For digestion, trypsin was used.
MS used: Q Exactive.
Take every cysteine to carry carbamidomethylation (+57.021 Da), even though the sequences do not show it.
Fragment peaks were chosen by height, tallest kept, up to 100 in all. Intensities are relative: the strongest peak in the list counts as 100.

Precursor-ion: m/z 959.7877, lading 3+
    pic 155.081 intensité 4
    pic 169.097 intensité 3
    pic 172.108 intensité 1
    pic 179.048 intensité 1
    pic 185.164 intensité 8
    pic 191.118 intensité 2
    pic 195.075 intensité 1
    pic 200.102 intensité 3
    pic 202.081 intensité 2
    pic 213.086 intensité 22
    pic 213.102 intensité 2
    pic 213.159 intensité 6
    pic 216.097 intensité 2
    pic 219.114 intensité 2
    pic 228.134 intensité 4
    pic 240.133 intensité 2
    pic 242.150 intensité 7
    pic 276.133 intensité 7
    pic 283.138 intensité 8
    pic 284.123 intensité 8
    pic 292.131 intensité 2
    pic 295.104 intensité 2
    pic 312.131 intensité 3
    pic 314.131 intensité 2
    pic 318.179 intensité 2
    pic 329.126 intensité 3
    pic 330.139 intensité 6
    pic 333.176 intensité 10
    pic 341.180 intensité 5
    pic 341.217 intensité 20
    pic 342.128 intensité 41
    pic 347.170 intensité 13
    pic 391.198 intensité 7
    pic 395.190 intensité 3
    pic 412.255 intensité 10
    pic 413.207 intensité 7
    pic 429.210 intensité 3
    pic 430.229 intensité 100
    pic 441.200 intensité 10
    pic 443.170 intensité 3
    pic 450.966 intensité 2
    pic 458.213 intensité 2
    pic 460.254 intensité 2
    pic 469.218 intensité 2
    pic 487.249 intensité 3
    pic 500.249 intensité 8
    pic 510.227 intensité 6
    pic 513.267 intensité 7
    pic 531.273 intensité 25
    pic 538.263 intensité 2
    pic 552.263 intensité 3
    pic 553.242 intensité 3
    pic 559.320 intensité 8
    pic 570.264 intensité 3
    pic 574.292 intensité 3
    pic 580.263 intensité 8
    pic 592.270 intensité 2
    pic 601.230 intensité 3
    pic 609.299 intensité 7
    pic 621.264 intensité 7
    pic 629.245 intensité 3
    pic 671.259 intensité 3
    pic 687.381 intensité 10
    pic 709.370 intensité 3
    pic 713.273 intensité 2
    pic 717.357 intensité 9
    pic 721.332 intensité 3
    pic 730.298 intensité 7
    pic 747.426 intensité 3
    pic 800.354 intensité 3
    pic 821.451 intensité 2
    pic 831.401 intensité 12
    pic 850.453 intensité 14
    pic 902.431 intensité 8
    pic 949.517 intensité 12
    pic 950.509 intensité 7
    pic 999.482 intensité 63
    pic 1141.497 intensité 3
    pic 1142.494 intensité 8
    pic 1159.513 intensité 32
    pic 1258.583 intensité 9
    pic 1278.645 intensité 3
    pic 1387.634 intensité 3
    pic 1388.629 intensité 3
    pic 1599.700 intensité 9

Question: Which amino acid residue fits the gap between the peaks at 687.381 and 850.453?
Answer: Taking the difference yields 163.072, in agreement with tyrosine (Y), residue mass 163.063.

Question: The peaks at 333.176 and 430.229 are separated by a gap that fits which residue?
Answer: Gap: 97.053 | Match: proline (P) | Residue mass: 97.053

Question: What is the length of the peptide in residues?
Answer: Number of residues: 25.

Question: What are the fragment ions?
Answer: 155.081 internal PG | 169.097 internal PA | 172.108 internal QA-28 | 185.164 a2 | 191.118 internal AF-28 | 200.102 internal QA | 202.081 internal SN | 213.086 internal PD | 213.159 b2 | 216.097 internal QS | 219.114 internal AF | 228.134 internal VQ | 242.150 internal LQ | 276.133 internal FQ | 283.138 internal PAN | 284.123 internal PGE | 292.131 internal QY | 312.131 internal QSN-18 | 329.126 internal CPA | 330.139 internal QSN | 333.176 y3 | 341.217 b3 | 342.128 internal PDE | 347.170 internal QAF | 391.198 internal QYV | 412.255 b4 | 413.207 y4-17 | 429.210 internal VQSN | 430.229 y4 | 441.200 internal PDEV | 443.170 internal CPAN | 460.254 internal LQAF | 469.218 internal PANW | 500.249 y9^2+ | 513.267 y5-18 | 531.273 y5 | 538.263 internal FQYV | 559.320 b5 | 570.264 internal PANWT | 580.263 y10^2+ | 601.230 internal PDEVC | 687.381 b6 | 717.357 y6 | 800.354 y14^2+ | 831.401 y7 | 850.453 b7 | 902.431 y8 | 949.517 b8 | 999.482 y9 | 1141.497 y10-18 | 1142.494 y10-17 | 1159.513 y10 | 1258.583 y11 | 1278.645 b11 | 1387.634 y12 | 1388.629 y12 iso1 | 1599.700 y14

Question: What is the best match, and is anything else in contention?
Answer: {"VLQAFQYVQSNPDEVCPANWTPGEK": "very high, 99%"}